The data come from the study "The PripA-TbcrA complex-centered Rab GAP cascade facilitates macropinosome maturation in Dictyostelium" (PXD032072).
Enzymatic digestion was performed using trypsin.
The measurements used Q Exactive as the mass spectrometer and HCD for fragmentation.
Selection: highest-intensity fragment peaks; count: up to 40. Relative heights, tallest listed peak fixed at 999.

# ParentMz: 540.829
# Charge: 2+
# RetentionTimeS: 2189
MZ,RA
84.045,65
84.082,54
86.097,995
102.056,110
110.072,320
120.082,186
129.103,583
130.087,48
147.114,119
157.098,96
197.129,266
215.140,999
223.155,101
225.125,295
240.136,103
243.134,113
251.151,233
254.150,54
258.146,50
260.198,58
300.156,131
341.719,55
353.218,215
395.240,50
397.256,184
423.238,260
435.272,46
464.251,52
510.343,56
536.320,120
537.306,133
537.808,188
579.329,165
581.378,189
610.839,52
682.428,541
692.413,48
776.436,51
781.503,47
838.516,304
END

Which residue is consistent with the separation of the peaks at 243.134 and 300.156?
The two peaks differ by 57.022; this matches glycine (G), residue mass 57.021.

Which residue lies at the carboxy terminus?
K, that is, lysine.

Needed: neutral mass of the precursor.
Take the m/z, subtract 1.00728, multiply what remains by 2, and you get 1079.643 Da.

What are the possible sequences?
{"ELGVTALHIK": "99%"}

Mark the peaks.
147.114: y1, 260.198: y2, 397.256: y3, 510.343: y4, 581.378: y5, 682.428: y6, 341.719: y6^2, 781.503: y7, 838.516: y8, 243.134: b2, 300.156: b3, 129.103: y1-H2O, 130.087: y1-NH3, 225.125: b2-H2O, 102.056: a1, 215.140: a2, 157.098: int. GV, 223.155: int. LH-CO, 240.136: int. GVT-H2O, 251.151: int. LH, 258.146: int. GVT, 423.238: int. TALH, 435.272: int. ALHI, 84.045: imm E-H2O, 84.082: imm K-NH3, 86.097: imm L/I, 110.072: imm H

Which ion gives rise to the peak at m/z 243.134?
m/z 243.134 represents b2, namely the first 2 residues (EL), charge 1+.

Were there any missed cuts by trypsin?
The peptide contains none.

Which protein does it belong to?
Small ribosomal subunit protein uS11 (rps14, Q54EG3), residues 88 to 97.

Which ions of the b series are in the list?
b2 and b3.